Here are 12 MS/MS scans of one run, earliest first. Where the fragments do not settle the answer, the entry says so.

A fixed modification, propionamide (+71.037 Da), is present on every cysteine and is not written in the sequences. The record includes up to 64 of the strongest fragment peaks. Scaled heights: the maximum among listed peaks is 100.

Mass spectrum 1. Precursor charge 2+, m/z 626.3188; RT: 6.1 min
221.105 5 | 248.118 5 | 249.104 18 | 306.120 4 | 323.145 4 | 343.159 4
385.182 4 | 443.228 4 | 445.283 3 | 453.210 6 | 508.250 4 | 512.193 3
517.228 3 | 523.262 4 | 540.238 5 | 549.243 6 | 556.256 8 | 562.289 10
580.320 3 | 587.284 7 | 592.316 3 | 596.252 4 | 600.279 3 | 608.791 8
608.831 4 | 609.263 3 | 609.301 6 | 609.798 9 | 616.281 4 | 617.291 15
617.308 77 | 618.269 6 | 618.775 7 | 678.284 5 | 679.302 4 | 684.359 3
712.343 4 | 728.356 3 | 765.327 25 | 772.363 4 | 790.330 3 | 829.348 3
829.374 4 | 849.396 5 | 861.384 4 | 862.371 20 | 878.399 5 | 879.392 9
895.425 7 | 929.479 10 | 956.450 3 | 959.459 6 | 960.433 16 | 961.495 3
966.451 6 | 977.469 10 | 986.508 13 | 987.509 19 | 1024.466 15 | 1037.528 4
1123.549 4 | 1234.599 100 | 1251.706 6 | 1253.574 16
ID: QHGPNVCAVQK
Confidence: firm, 99%
Lower-ranked matches: none
Bond coverage: 6 of 10 | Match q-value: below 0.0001 | Protein match: Transforming growth factor-beta-induced protein ig-h3 (TGFBI, Q15582) | Taxon: Homo sapiens
Annotated peaks:
- y4, 445.283
- y8, 929.479
- y9, 986.508
- y10, 1123.549
- y10++, 562.289
- b3, 323.145
- b8, 878.399
- b9, 977.469
- b2-H2O, 248.118
- b3-NH3, 306.120
- b6-NH3, 616.281
- b7-NH3, 790.330
- b8-NH3, 861.384
- b9-H2O, 959.459
- b9-NH3, 960.433
- precursor-H2O++, 617.308
- PNVCA internal, 556.256

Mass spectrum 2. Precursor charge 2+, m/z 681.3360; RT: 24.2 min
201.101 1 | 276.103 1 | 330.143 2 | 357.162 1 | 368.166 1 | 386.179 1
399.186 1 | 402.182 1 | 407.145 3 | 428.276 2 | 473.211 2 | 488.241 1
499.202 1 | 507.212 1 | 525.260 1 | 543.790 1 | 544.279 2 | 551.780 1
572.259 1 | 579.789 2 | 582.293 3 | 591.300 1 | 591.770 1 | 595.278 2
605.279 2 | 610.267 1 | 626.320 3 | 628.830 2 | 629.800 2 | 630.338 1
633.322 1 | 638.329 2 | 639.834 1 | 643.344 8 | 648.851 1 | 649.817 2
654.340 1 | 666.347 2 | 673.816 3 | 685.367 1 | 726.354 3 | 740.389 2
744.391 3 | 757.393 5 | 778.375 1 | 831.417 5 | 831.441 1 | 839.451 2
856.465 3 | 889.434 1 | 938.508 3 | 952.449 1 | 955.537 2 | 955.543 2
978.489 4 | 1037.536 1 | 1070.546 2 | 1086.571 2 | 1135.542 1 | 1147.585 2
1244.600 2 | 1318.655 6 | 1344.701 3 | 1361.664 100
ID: TCMVVAEERPR
Confidence: good, 90%
Lower-ranked matches: none
Bond coverage: 5 of 10 | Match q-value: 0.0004 | Protein match: Disco-interacting protein 2 homolog A (DIP2A, Q14689) | Taxon: Homo sapiens
Annotated peaks:
- y3, 428.276
- y6, 757.393
- y7, 856.465
- y8, 955.537
- y9, 1086.571
- y9++, 543.790
- b2, 276.103
- b3, 407.145
- b5, 605.279
- y7-NH3, 839.451
- y8-NH3, 938.508
- precursor, 1361.664

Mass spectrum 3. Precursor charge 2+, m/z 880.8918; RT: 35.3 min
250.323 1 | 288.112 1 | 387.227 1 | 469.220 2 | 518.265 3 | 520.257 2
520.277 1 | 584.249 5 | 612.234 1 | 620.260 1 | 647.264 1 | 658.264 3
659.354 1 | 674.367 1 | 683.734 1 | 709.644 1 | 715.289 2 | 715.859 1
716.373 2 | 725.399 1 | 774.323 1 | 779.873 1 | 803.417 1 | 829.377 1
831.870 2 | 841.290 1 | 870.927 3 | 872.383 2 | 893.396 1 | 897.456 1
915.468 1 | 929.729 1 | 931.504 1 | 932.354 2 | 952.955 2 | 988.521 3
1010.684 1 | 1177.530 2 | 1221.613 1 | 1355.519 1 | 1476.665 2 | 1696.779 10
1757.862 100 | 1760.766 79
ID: HM(ox)ALDMGNEIDTQNR
Confidence: good, 90%
Lower-ranked matches: none
Bond coverage: 5 of 14 | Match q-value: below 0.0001 | Protein match: Synaptosomal-associated protein 25 (SNAP25, P60880) | Taxon: Homo sapiens
Annotated peaks:
- y4, 518.265
- y10, 1177.530
- y13, 1476.665
- b4, 469.220
- b5, 584.249
- b6, 715.289
- precursor-NH3++, 872.383
- precursor, 1760.766

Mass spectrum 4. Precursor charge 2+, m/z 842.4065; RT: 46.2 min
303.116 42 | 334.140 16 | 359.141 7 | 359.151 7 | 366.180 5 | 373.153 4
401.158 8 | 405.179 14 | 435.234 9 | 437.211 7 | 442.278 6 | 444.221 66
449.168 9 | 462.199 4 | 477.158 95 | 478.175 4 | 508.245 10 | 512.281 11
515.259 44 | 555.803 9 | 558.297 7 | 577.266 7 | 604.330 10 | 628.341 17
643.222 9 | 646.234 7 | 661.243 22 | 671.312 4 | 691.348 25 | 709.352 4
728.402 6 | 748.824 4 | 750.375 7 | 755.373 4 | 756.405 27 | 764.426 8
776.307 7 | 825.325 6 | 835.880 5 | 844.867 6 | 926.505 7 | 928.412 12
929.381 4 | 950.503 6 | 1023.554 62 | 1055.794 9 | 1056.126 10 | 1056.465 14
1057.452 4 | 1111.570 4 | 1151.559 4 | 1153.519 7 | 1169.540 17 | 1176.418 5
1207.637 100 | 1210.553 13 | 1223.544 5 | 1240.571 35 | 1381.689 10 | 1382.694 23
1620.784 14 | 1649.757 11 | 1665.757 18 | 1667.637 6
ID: CQCPSPGLQLAPDGR
Confidence: firm, 99%
Lower-ranked matches: none
Bond coverage: 10 of 14 | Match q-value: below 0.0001 | Protein match: Nephronectin (NPNT, Q6UXI9) | Taxon: Homo sapiens
Annotated peaks:
- y4, 444.221
- y5, 515.259
- y6, 628.341
- y7, 756.405
- y9, 926.505
- y10, 1023.554
- y10++, 512.281
- y11++, 555.803
- y12, 1207.637
- y12++, 604.330
- y13, 1381.689
- y13++, 691.348
- y14++, 755.373
- b2, 303.116
- b3, 477.158
- b5, 661.243
- b8, 928.412
- b9, 1056.465
- b10, 1169.540
- b11, 1240.571
- b5-H2O, 643.222
- b11-NH3, 1223.544
- a3, 449.168
- CPS internal, 359.141

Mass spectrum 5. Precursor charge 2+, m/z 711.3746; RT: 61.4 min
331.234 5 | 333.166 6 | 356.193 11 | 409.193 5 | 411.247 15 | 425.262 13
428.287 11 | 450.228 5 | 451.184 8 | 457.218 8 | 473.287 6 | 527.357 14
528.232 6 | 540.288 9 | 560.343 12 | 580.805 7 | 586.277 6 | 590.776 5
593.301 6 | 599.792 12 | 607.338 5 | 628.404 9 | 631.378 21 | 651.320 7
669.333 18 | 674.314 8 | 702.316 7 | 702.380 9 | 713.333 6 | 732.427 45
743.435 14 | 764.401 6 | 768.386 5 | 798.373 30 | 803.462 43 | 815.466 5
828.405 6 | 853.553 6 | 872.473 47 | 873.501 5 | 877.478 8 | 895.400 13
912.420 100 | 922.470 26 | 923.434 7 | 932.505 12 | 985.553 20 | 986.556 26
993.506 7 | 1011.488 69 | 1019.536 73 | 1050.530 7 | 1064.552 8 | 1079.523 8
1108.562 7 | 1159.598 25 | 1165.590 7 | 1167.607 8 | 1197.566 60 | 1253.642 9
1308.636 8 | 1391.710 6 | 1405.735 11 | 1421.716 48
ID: VYCLEDTPVALK
Confidence: good, 90%
Lower-ranked matches: none
Bond coverage: 7 of 11 | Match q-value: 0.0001 | Protein match: Netrin receptor UNC5B (UNC5B, Q8IZJ1) | Taxon: Homo sapiens
Annotated peaks:
- y3, 331.234
- y5, 527.357
- y6, 628.404
- y7, 743.435
- y8, 872.473
- y9, 985.553
- y10, 1159.598
- b7, 895.400
- a3, 409.193

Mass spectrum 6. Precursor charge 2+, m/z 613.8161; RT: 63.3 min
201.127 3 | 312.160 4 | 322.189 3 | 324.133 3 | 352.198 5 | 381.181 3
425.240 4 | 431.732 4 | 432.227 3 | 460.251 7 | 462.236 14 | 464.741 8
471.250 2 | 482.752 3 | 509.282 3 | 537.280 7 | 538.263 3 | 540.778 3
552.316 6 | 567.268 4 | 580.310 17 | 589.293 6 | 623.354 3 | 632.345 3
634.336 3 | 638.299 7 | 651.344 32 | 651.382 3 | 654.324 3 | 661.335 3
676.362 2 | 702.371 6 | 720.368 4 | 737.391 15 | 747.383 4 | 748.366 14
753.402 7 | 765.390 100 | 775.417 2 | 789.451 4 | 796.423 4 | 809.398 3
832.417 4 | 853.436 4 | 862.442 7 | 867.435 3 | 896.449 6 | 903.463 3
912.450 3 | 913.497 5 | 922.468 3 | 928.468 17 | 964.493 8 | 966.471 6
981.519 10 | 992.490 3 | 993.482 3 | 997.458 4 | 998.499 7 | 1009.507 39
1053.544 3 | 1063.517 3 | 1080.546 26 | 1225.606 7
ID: DITIHANPFAQ
Confidence: firm, 99%
Lower-ranked matches: none
Bond coverage: 7 of 10 | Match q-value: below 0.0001 | Protein match: Peptidyl-prolyl cis-trans isomerase-like 3 (PPIL3, Q9H2H8) | Taxon: Homo sapiens
Annotated peaks:
- y4, 462.236
- y9, 998.499
- b5, 580.310
- b6, 651.344
- b7, 765.390
- b8, 862.442
- b9, 1009.507
- b10, 1080.546
- b10++, 540.778
- b3-H2O, 312.160
- b4-H2O, 425.240
- b7-H2O, 747.383
- b7-NH3, 748.366
- b9-NH3, 992.490
- b10-NH3, 1063.517
- a5, 552.316
- a6, 623.354
- a7, 737.391
- a9, 981.519
- IHA internal, 322.189
- TIH internal, 352.198

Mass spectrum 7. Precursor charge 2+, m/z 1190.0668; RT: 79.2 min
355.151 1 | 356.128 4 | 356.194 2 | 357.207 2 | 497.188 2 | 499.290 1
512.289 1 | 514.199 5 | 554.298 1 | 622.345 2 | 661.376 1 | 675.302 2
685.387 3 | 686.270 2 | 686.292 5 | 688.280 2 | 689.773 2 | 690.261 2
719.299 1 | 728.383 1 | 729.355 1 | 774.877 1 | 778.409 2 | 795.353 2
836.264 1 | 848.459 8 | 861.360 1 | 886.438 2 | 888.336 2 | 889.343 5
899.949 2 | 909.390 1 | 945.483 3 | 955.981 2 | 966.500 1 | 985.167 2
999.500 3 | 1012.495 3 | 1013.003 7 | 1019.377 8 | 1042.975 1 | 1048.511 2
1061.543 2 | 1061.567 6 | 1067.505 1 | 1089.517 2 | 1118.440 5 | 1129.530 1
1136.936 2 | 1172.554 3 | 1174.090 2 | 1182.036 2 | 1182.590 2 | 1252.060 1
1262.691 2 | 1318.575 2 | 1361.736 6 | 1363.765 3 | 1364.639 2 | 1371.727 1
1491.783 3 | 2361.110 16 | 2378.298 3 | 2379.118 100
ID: STGKPTLYNVSLVMSDTAGTCY
Confidence: good, 90%
Lower-ranked matches: none
Bond coverage: 10 of 21 | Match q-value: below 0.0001 | Protein match: Immunoglobulin mu heavy chain (P0DOX6) | Taxon: Homo sapiens
Annotated peaks:
- y2, 356.128
- y4, 514.199
- y6, 686.292
- y8, 888.336
- y9, 1019.377
- y10, 1118.440
- y12, 1318.575
- y19++, 1067.505
- b7, 685.387
- b8, 848.459
- b10, 1061.567
- b14, 1491.783
- b20++, 1012.495
- b4-H2O, 356.194
- b6-H2O, 554.298
- b9-NH3, 945.483
- b12-H2O++, 622.345
- precursor, 2379.118

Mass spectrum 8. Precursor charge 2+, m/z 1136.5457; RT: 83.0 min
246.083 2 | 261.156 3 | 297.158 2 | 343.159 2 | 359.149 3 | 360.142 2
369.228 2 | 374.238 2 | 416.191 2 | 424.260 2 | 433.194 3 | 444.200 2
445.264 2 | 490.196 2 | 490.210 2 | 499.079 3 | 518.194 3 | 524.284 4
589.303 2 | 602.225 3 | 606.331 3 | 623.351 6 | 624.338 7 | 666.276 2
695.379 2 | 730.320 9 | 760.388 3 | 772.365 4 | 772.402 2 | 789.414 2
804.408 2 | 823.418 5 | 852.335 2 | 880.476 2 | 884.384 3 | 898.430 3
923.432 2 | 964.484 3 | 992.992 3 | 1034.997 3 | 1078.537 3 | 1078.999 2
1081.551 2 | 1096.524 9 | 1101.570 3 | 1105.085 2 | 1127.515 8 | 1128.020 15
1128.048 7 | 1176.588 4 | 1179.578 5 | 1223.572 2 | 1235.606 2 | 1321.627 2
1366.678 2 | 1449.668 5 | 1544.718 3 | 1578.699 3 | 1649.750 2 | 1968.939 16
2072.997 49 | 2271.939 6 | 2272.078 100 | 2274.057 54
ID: AQPVQVAEGSEPDGFWEALGGK
Confidence: firm, 99%
Lower-ranked matches: none
Bond coverage: 11 of 21 | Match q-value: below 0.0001 | Protein match: Gelsolin (GSN, P06396) | Taxon: Homo sapiens
Annotated peaks:
- y3, 261.156
- y4, 374.238
- y7, 760.388
- y9, 964.484
- y11, 1176.588
- y14, 1449.668
- y15, 1578.699
- y16, 1649.750
- y20, 2072.997
- b3, 297.158
- b5, 524.284
- b6, 623.351
- b8, 823.418
- b11, 1096.524
- b6-NH3, 606.331
- b11-H2O, 1078.537
- precursor-NH3++, 1128.048
- precursor, 2272.078
- PVQVAE internal, 624.338

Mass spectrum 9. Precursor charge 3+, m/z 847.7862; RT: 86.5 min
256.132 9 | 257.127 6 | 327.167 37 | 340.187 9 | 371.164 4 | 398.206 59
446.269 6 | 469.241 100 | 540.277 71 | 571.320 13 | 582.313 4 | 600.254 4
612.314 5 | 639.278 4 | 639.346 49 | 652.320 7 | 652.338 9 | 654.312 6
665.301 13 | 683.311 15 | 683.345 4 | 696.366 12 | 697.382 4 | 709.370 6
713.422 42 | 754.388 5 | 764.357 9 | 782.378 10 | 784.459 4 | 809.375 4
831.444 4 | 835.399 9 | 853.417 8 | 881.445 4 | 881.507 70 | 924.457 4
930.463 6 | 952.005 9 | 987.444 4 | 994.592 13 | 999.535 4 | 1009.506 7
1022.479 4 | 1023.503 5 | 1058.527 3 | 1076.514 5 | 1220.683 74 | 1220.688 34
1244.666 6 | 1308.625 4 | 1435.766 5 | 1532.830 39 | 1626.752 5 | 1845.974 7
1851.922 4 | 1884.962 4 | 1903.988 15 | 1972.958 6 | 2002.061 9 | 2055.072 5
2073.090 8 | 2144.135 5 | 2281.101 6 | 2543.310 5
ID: (ac)-AAAAAAAVGGQQPSQPELPAPGLALDK
Confidence: firm, 99%
Lower-ranked matches: none
Bond coverage: 16 of 26 | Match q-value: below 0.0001 | Protein match: E3 ubiquitin-protein ligase UBR3 (UBR3, Q6ZT12) | Taxon: Homo sapiens
Annotated peaks:
- y4, 446.269
- y7, 713.422
- y8, 784.459
- y9, 881.507
- y10, 994.592
- y12, 1220.688
- y14, 1435.766
- y15, 1532.830
- y18, 1845.974
- y19++, 952.005
- y20, 2002.061
- y21, 2073.090
- y22, 2144.135
- b3, 256.132
- b4, 327.167
- b5, 398.206
- b6, 469.241
- b7, 540.277
- b8, 639.346
- b9, 696.366
- b11, 881.445
- b12, 1009.506
- y19-H2O, 1884.962
- y21-H2O, 2055.072
- PEL internal, 340.187

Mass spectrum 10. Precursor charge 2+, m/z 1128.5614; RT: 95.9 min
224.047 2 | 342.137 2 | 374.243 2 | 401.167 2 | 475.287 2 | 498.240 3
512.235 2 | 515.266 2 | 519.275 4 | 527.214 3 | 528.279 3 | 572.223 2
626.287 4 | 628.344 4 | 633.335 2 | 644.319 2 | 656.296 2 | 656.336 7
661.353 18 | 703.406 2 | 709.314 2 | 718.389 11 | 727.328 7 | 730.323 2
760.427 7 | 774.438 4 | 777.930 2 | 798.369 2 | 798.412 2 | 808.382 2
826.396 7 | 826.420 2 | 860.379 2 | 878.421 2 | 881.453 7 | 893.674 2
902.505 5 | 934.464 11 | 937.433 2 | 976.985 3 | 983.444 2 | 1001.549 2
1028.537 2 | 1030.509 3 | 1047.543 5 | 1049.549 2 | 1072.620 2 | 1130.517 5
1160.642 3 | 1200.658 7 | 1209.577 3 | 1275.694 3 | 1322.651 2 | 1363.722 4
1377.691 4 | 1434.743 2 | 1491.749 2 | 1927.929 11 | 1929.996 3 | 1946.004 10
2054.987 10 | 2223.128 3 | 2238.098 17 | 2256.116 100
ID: SIQQGFCFNILCVGETGIGK
Confidence: good, 90%
Lower-ranked matches: none
Bond coverage: 9 of 19 | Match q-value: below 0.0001 | Protein match: Septin-10 (SEPTIN10, Q9P0V9) | Taxon: Homo sapiens
Annotated peaks:
- y4, 374.243
- y5, 475.287
- y7, 661.353
- y8, 760.427
- y9, 934.464
- y10, 1047.543
- y11, 1160.642
- y14++, 798.412
- y17, 1927.929
- b10, 1209.577
- b11, 1322.651
- y7-NH3, 644.319
- y10-NH3, 1030.509
- y10-H2O++, 515.266
- precursor, 2256.116

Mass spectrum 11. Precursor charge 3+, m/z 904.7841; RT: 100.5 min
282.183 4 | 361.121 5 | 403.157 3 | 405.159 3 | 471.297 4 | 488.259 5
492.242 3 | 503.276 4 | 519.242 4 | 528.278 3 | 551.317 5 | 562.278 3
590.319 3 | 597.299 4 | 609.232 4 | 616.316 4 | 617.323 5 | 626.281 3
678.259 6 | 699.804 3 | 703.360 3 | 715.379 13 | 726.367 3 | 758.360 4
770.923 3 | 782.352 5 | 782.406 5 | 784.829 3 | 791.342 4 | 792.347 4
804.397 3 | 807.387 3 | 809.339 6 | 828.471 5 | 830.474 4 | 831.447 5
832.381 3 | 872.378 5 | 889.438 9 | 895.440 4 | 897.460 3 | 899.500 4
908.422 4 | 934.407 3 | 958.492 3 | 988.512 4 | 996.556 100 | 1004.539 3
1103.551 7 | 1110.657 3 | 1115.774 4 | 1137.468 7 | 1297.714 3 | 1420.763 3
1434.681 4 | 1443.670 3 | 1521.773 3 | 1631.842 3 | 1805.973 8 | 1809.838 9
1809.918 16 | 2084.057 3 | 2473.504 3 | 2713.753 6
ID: DACFTSLMNTLM(ox)TSLPALVQQQGR
Confidence: good, 90%
Lower-ranked matches: none
Bond coverage: 10 of 23 | Protein match: Neurochondrin (NCDN, Q9UBB6) | Taxon: Homo sapiens
Annotated peaks:
- y4, 488.259
- y5, 616.316
- y6, 715.379
- y7, 828.471
- y8, 899.500
- y9, 996.556
- y12, 1297.714
- b3, 361.121
- b5, 609.232
- b7, 809.339
- y11-NH3++, 590.319
- y14-NH3++, 770.923
- b6-H2O, 678.259
- b7-H2O, 791.342
- b10-H2O, 1137.468
- LPA internal, 282.183

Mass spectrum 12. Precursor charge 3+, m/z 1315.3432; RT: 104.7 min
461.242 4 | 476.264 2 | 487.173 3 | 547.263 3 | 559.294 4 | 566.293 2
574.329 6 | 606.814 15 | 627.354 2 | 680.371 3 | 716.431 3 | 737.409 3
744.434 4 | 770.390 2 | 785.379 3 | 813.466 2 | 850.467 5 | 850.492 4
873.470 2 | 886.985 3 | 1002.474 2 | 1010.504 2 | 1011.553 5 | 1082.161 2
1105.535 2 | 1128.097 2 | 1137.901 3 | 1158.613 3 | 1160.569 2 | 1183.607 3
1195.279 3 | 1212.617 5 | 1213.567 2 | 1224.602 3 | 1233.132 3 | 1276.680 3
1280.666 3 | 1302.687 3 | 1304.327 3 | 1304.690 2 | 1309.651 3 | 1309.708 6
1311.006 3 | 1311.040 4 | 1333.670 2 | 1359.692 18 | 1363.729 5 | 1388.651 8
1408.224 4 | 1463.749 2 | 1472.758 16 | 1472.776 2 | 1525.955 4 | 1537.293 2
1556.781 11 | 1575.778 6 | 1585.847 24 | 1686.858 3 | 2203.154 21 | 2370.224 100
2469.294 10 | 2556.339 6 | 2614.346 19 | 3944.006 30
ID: IELCPPGKRFM(ox)ITMVASFVAMAGQFLM(ox)PGLAALCR
Confidence: tentative, 60%
Lower-ranked matches: none
Annotated peaks:
- y13, 1463.749
- b11, 1359.692
- b12, 1472.776
- b24++, 1333.670
- b14-H2O, 1686.858
- precursor-NH3+++, 1309.651
- precursor, 3944.006

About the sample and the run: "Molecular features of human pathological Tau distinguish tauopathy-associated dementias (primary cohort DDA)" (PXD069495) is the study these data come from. The sample was obtained from Homo sapiens. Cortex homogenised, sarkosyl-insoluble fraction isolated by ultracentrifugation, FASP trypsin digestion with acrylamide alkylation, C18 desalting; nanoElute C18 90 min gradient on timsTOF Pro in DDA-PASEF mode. Experimental condition: material: cerebral cortex; clinical group: Alzheimer disease; extract: sarkosyl-insoluble fraction. Digestion protease: trypsin. The data come from timsTOF Pro.